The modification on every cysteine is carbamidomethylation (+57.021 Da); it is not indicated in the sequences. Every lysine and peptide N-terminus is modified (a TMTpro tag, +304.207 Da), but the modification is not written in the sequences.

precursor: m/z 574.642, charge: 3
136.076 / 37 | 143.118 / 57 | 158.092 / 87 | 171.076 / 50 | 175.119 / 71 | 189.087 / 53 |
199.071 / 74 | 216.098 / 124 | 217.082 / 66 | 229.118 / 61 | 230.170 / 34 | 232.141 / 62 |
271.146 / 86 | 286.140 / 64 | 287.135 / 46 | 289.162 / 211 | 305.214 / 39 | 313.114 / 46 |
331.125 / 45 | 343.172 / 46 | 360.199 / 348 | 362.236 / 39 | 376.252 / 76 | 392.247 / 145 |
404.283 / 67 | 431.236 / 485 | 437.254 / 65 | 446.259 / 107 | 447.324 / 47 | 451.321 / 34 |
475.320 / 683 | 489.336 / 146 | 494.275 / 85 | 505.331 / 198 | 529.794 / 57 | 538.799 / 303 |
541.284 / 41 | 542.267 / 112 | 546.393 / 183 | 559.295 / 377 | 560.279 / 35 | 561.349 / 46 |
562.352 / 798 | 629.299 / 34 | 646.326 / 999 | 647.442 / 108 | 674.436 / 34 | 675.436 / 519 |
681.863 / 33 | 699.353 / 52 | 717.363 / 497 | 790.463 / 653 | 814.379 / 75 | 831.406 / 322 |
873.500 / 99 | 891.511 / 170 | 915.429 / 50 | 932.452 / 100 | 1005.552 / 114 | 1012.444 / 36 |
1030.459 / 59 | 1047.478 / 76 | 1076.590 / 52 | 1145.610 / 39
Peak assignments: 175.119: y1, 232.141: y2, 289.162: y3, 360.199: y4, 431.236: y5, 559.295: y6, 646.326: y7, 717.363: y8, 831.406: y9, 932.452: y10, 1047.478: y11, 392.247: b1, 505.331: b2, 562.352: b3, 675.436: b4, 790.463: b5, 891.511: b6, 1005.552: b7, 1076.590: b8, 158.092: y1-NH3, 343.172: y4-NH3, 542.267: y6-NH3, 629.299: y7-NH3, 699.353: y8-H2O, 814.379: y9-NH3, 915.429: y10-NH3, 1030.459: y11-NH3, 873.500: b6-H2O, 1145.610: b9-H2O, 647.442: a4, 189.087: int. DT-CO, 199.071: int. DT-H2O, 216.098: int. TN, 217.082: int. DT, 229.118: int. LD, 286.140: int. GLD, 287.135: int. TNA, 313.114: int. DTN-H2O, 331.125: int. DTN, 305.214: intact tag
Proposed peptides:
  SLGLDTNASQAAGGR - 99%
Modifications: only the fixed ones | Elemental formula: C64[13C]7H121N21[15N]2O26 | Calculated mass: 1720.9029 Da | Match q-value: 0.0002 | Order taken from the database: none

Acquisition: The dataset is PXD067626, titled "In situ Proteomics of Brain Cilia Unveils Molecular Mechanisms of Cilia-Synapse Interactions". The sample was prepared from Mus musculus. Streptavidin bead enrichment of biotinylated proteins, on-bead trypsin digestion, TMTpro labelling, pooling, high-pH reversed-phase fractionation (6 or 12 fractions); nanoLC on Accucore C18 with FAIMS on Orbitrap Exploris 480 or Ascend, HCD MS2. Sample conditions: extract: streptavidin-enriched biotinylated proteins; fraction: fraction 5. The proteins had been digested by trypsin. Note that fragmentation was by HCD.